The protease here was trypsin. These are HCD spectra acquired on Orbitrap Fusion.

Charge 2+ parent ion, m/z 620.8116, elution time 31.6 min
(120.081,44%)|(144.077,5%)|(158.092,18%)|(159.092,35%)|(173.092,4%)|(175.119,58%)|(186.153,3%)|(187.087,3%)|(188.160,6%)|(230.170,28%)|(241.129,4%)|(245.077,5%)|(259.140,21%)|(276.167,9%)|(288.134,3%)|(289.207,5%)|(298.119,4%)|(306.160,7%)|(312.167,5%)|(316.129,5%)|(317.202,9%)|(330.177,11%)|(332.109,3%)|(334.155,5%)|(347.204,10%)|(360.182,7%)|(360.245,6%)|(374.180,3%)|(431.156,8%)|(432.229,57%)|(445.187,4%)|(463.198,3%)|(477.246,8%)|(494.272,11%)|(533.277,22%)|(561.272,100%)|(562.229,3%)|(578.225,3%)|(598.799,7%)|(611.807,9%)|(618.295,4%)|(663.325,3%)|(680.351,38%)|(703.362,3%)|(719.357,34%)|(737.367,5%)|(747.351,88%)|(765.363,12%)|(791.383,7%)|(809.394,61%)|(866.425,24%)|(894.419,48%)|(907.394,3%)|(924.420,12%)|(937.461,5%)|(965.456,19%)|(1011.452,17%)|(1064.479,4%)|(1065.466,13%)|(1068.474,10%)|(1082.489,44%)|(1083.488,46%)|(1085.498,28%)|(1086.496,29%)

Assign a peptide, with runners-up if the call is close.
1. (tmt)-SDEWFATR, probability 99%

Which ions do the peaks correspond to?
b3 561.272, b4 747.351, y6 809.394, y1 175.119, b2 432.229, b5 894.419, F immonium 120.081, y5 680.351, W immonium 159.092, a4 719.357, intact tag 230.170, a5 866.425, a3 533.277, y2-NH3 259.140, b6 965.456, y1-NH3 158.092, y7 924.420, y3-NH3 330.177, y4 494.272, y3 347.204, parent-H2O++ 611.807, y2 276.167, b1 317.202, DEW internal 431.156, y4-NH3 477.246, WF-CO internal 306.160, y6-H2O 791.383, EW internal 316.129, a1 289.207, DE internal 245.077, WF internal 334.155, a6 937.461, EW-H2O internal 298.119, EWF-H2O internal 445.187, AT internal 173.092, EWF internal 463.198, EW-CO internal 288.134, y7-NH3 907.394, y5-NH3 663.325, DEWF internal 578.225